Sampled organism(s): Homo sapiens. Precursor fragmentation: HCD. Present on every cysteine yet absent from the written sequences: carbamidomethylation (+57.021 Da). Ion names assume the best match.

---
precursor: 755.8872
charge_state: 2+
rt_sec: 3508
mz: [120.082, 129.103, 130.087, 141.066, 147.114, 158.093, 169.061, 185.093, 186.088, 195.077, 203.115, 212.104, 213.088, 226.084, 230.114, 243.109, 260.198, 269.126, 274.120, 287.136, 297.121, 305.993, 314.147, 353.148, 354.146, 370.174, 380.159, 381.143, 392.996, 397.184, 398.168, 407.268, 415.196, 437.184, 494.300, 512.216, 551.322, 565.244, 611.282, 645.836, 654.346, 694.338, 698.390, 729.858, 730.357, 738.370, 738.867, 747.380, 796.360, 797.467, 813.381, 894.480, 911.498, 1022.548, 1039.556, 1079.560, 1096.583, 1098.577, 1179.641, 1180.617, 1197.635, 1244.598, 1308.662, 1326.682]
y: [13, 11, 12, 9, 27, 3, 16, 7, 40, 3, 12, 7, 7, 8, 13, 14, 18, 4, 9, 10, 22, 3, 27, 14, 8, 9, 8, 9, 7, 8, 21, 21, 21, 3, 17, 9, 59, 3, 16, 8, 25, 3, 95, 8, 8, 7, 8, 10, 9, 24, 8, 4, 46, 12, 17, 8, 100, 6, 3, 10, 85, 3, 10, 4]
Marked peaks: y_1 +K = 147.114 | y_2 +L = 260.198 | y_3 +F = 407.268 | y_4 +S = 494.300 | y_5 +G = 551.322 | y_6 +F = 698.390 | y_7 +V = 797.467 | y_8 +N = 911.498 | y_9 +Q = 1039.556 | y_10 +G = 1096.583 | y_11 +T = 1197.635 | b_2 +AN = 186.088 | b_3 +Q = 314.147 | b_4 +T = 415.196 | b_8 = 813.381 | y_1-H2O = 129.103 | y_1-NH3 = 130.087 | y_8-NH3 = 894.480 | y_10-NH3 = 1079.560 | y_12-NH3 = 1308.662 | y_12-H2O^2 = 654.346 | b_2-NH3 = 169.061 | b_3-NH3 = 297.121 | b_4-H2O = 397.184 | b_4-NH3 = 398.168 | b_8-NH3 = 796.360 | a_2 = 158.093 | parent-NH3^2 = 747.380 | int QT-H2O = 212.104 | int QT = 230.114 | int NQ = 243.109 | int QTG-H2O = 269.126 | int QTG = 287.136 | imm(F) = 120.082
Proposed peptide: ANQTGQNVFGSFLK [0.99]
PTMs: none
Chemical formula: C67H103N19O21
Mass error: +1.5 ppm
Matched intensity: 79%
Backbone bonds with an ion: 12 of 13
Neutral mass: 1509.760 Da